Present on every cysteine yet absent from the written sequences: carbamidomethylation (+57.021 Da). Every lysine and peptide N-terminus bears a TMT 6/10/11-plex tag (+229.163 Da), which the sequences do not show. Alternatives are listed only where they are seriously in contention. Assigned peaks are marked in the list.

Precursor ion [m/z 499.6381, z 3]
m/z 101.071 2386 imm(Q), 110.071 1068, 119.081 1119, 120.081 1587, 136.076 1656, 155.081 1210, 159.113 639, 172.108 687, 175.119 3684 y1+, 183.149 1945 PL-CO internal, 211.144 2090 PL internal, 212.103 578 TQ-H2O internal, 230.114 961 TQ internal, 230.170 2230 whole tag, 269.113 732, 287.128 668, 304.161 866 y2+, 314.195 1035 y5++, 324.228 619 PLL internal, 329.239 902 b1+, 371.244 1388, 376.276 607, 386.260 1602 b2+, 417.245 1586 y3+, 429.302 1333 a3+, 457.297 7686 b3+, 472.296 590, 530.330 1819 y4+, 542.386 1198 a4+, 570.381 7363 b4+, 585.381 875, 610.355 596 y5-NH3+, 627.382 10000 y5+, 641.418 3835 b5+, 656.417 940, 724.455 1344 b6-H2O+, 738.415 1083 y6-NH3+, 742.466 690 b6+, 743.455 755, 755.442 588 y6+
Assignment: VGALATQPLLER
Match confidence: almost certain
Next best: none in contention
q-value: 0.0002
Measured neutral mass: 1495.892 Da
Order taken from the database: none

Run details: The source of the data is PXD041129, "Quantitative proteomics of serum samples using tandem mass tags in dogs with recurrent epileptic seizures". The sample was taken from Canis lupus. The sample: material: serum. Digestion: trypsin. The mass spectrometer used for acquisition was Q Exactive.